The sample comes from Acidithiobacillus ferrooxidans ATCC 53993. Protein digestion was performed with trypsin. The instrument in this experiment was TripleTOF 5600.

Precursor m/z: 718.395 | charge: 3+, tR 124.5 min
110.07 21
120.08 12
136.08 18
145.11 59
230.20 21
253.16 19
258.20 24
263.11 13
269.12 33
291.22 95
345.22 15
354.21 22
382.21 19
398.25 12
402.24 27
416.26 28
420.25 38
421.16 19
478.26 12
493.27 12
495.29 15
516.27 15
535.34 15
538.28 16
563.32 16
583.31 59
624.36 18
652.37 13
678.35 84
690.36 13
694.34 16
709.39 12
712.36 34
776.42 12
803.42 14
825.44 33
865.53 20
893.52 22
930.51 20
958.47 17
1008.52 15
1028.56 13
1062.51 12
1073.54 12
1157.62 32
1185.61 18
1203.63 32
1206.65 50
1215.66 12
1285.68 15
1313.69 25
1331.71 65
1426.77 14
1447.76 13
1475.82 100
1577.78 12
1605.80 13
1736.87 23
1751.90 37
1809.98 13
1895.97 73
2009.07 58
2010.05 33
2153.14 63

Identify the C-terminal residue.
Lysine, K.

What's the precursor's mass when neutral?
Take the m/z, subtract 1.00728, multiply what remains by 3, and you get 2152.163 Da.

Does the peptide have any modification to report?
Yes, it bears an iTRAQ 4-plex tag on the N-terminus and an iTRAQ 4-plex tag on K16.

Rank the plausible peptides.
[+144.1021]-ISAFDIRPGNILEYEK[+144.1021]
How sure: very strong, 99%

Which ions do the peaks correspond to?
- 120.08: immonium F
- 136.08: immonium Y
- 145.11: cleaved tag
- 258.20: b1
- 269.12: internal PGN
- 291.22: y1
- 345.22: b2
- 398.25: b3-H2O
- 402.24: y2-H2O
- 416.26: b3
- 420.25: y2
- 563.32: b4
- 583.31: y3
- 678.35: b5
- 694.34: y4-H2O
- 712.36: y4
- 825.44: y5
- 930.51: b7-NH3
- 1206.65: y9
- 1215.66: b10
- 1475.82: y11
- 1895.97: y15

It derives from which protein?
Elongation factor P (efp, B5EPM9), residues 3 to 18.

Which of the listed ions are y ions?
y1, y2, y3, y4, y5, y9, y11 and y15.

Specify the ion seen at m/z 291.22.
The ion at m/z 291.22 is y1, corresponding to the last residue (K), charge 1+.